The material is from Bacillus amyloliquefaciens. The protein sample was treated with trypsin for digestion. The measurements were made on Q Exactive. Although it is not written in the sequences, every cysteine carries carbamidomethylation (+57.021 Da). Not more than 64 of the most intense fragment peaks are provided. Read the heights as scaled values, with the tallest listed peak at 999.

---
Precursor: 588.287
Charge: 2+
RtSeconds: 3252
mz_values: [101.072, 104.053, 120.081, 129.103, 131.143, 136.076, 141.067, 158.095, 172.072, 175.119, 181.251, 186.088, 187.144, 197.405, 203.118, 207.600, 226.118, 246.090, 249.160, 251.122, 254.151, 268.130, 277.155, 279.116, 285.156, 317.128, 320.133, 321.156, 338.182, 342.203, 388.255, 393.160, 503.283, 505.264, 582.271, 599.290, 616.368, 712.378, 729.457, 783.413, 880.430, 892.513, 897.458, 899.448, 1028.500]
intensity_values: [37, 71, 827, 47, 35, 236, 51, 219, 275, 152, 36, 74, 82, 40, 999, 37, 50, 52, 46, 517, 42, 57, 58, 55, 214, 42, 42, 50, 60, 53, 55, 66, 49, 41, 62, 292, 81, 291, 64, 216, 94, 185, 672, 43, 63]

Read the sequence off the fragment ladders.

The precursor has m/z 588.287 and charge 2+, which gives a neutral mass of 1174.559 Da.

The y series is read from the C-terminus and starts from water plus a proton (19.018):
y1 175.119: +156.101 = R
y2 338.182: +163.063 = Y
y4 599.290: +261.108 = a gap, perhaps F + N
y5 712.378: +113.088 = L/I
y6 783.413: +71.035 = A
y7 897.458: +114.045 = N
y8 1028.500: +131.042 = M
Mass difference, last y ion to MH+: 147.07 = F

The b-ion series, read from the N-terminus, with a start of 1.007 (one proton):
b2 279.116: +278.109 = a gap, perhaps D + Y, or F + M
b3 393.160: +114.044 = N

Together the steps give FMNAL[261.108 Da]YR, with each open stretch written as its mass. L = Leu or Ile.

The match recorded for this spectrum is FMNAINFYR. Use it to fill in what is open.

261.108 Da is NF, whose residues add up to 261.111.
Whole peptide: calculated 1174.559 Da, measured 1174.559.

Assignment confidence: 99%
Explained peaks: 175.12 = y1 | 338.18 = y2 | 599.29 = y4 | 712.38 = y5 | 783.41 = y6 | 897.46 = y7 | 1028.50 = y8 | 279.12 = b2 | 393.16 = b3 | 321.16 = y2-NH3 | 582.27 = y4-NH3 | 880.43 = y7-NH3 | 251.12 = a2 | 186.09 = internal-NA | 246.09 = internal-MN | 317.13 = internal-MNA | 104.05 = immonium M | 120.08 = immonium F | 136.08 = immonium Y